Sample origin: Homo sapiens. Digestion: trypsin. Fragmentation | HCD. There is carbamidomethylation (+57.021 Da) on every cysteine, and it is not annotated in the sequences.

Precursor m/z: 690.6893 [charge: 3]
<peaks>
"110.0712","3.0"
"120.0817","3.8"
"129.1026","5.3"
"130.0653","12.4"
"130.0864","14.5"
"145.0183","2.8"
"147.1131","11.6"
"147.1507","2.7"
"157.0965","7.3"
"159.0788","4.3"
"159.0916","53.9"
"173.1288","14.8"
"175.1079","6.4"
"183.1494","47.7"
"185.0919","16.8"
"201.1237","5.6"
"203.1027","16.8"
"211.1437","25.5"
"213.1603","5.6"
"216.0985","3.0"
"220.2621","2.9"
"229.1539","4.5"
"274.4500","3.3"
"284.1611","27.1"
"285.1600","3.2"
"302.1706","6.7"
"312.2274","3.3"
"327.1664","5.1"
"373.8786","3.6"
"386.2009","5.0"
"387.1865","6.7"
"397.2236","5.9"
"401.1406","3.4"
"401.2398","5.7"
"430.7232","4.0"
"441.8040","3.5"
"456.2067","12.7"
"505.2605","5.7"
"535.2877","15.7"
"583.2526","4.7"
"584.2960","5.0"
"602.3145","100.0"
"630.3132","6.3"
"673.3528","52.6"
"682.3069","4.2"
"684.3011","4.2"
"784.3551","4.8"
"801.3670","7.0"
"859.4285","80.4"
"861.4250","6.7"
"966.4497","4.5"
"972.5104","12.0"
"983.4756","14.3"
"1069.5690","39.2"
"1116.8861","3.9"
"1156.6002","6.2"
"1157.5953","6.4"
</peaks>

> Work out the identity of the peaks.
ion	m/z
y1 +K	147.1131
y4 +TQE	505.2605
y5 +P	602.3145
y6 +A	673.3528
y7 +W	859.4285
y8 +I	972.5104
y9 +P	1069.5690
y9++	535.2877
y10 +S	1156.6002
b2 +TT	203.1027
b3 +V	302.1706
b4 +V	401.2398
b6 +ND	630.3132
b8 +NG	801.3670
y1-H2O	129.1026
y1-NH3	130.0864
y3-H2O	386.2009
y3-NH3	387.1865
b2-H2O	185.0919
b3-H2O	284.1611
b8-NH3	784.3551
b10-H2O	983.4756
a2	175.1079
int TV-CO	173.1288
int PI-CO	183.1494
int TV	201.1237
int PI	211.1437
int PTQ	327.1664
int PIW	397.2236
int NDNG	401.1406
int PTQE	456.2067
imm(W)	159.0916
y10 M+1	1157.5953

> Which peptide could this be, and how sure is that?
TTVVNDNGLSPIWAPTQEK
Confidence: confident